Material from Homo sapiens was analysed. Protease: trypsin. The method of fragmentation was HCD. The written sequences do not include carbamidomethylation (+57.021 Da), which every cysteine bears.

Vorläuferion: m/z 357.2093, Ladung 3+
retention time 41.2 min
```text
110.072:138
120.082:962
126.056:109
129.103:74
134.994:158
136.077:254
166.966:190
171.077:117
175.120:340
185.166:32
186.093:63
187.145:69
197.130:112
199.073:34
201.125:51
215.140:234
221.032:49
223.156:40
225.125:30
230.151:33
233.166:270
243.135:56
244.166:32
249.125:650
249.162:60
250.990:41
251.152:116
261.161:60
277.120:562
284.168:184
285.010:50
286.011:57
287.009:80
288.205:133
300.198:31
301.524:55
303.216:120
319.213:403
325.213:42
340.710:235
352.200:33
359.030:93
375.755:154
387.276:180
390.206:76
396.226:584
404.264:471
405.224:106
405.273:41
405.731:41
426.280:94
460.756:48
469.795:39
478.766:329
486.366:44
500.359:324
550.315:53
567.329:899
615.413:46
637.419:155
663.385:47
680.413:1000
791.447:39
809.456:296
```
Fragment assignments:
120.082	immonium F
136.077	immonium Y
175.120	y1
215.140	internal EL-CO
225.125	internal EL-H2O
230.151	internal TK
233.166	a2
243.135	internal EL
249.125	internal FE-CO
261.161	b2
277.120	internal FE
284.168	y4^2+
303.216	y2
340.710	y5^2+
390.206	b3
396.226	y6-H2O^2+
404.264	y3
478.766	y7^2+
567.329	y4
663.385	y5-NH3
680.413	y5
791.447	y6-H2O
809.456	y6
Top hit: LFELYTKR
Conf.: 99%
Monoisotopic mass: 1068.5968 Da | Cleavages seen: 7 of 7 | Protein match: Putative E3 ubiquitin-protein ligase UBR7 (UBR7, Q8N806) | Residues: 88-95 | Observed mass: 1068.606 Da | Residues whose order the peaks leave open: none